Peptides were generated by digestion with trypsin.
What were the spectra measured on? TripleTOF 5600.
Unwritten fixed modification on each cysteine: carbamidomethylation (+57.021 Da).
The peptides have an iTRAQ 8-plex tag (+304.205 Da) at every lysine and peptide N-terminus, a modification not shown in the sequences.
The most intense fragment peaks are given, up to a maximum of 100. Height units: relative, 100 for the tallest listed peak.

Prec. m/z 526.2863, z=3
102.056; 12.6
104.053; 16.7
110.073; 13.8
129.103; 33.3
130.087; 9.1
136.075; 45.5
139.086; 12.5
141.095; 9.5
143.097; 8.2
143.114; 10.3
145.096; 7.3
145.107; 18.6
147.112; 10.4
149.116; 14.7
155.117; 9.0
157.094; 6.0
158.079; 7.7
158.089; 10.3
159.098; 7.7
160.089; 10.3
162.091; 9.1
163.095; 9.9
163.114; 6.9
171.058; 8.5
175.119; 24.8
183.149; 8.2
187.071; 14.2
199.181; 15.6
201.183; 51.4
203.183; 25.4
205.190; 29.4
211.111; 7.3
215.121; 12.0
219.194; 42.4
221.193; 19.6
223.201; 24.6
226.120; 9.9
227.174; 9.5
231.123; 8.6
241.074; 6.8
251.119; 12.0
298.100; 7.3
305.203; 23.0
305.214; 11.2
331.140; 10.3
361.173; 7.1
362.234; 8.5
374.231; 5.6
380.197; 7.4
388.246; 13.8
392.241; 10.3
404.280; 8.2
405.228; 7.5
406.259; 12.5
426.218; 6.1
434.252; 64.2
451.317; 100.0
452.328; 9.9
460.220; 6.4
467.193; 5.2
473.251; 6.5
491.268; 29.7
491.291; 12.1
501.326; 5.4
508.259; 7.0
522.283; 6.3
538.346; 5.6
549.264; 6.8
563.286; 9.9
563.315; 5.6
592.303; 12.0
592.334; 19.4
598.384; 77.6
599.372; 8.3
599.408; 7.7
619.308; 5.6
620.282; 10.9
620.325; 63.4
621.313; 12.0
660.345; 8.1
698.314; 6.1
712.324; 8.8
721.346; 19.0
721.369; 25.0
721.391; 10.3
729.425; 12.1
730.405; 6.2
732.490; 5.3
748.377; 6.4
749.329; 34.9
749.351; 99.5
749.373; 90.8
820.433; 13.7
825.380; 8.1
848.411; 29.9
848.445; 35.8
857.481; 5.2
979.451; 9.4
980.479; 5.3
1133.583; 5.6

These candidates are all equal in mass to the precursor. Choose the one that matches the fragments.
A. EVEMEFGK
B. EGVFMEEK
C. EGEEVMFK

C fits best. b and y ion matches: 2 for A, 3 for B and 8 for C.

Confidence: 0.99
Peak assignments: [(451.317, "y1"), (598.384, "y2"), (729.425, "y3"), (434.252, "b1"), (491.268, "b2"), (620.325, "b3"), (749.373, "b4"), (848.445, "b5"), (406.259, "a1"), (592.334, "a3"), (721.369, "a4"), (820.433, "a5"), (104.053, "Imm-M"), (305.214, "cleaved tag")]